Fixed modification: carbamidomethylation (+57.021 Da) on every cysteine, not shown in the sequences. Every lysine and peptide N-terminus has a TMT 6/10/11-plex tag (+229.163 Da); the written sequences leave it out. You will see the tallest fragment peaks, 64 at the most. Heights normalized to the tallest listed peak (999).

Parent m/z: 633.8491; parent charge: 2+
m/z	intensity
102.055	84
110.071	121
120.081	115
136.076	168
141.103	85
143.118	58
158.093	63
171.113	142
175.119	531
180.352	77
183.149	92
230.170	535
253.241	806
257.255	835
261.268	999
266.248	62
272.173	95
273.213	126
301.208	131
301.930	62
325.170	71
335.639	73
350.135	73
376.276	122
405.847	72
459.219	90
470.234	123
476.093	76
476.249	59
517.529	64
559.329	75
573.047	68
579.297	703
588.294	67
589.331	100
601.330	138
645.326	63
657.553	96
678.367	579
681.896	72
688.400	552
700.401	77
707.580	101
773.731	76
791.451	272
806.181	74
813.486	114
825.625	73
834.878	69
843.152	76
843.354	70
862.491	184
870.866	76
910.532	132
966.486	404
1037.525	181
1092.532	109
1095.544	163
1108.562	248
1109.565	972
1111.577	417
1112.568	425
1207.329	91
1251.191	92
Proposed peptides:
#1 AYDVLATER: 99%
Elemental formula: C53[13C]4H92N13[15N]O18
Calculated monoisotopic mass: 1265.6819 Da
Precursor mass error: +1.4 ppm
Bond coverage: 6 of 8
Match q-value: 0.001
Protein: DUF7789 domain-containing protein (MGAL_10B007693, A0A8B6F460)
Residues: 339-347
Species: Mytilus galloprovincialis
Order not shown by the fragments: Y2-D3, T7-E8
Explained peaks:
102.055	84	E immonium
110.071	121	unknown
120.081	115	unknown
136.076	168	Y immonium
141.103	85	unknown
143.118	58	unknown
158.093	63	y1-NH3
171.113	142	unknown
175.119	531	y1
180.352	77	unknown
183.149	92	unknown
230.170	535	cleaved tag
253.241	806	unknown
257.255	835	unknown
261.268	999	unknown
266.248	62	unknown
272.173	95	unknown
273.213	126	a1
301.208	131	b1
301.930	62	unknown
325.170	71	unknown
335.639	73	unknown
350.135	73	unknown
376.276	122	unknown
405.847	72	unknown
459.219	90	y4-NH3
470.234	123	unknown
476.093	76	unknown
476.249	59	y4
517.529	64	unknown
559.329	75	unknown
573.047	68	unknown
579.297	703	b3
588.294	67	unknown
589.331	100	y5
601.330	138	unknown
645.326	63	unknown
657.553	96	unknown
678.367	579	b4
681.896	72	unknown
688.400	552	y6
700.401	77	unknown
707.580	101	unknown
773.731	76	unknown
791.451	272	b5
806.181	74	unknown
813.486	114	unknown
825.625	73	unknown
834.878	69	unknown
843.152	76	unknown
843.354	70	unknown
862.491	184	b6
870.866	76	unknown
910.532	132	unknown
966.486	404	y8
1037.525	181	unknown
1092.532	109	unknown
1095.544	163	unknown
1108.562	248	unknown
1109.565	972	unknown
1111.577	417	unknown
1112.568	425	unknown
1207.329	91	unknown
1251.191	92	unknown

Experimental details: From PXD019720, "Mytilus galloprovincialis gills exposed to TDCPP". Source species: Mytilus galloprovincialis. Recorded for this sample: run type: fraction series; material: gills; mixed conditions: control, solvent control (acetone) and TDCPP 10 µg/L at 7 and 28 days; extract: high pH reversed-phase peptide fraction; fraction: fraction 2. Protease for the digest: trypsin. The instrument used was LTQ Orbitrap Elite.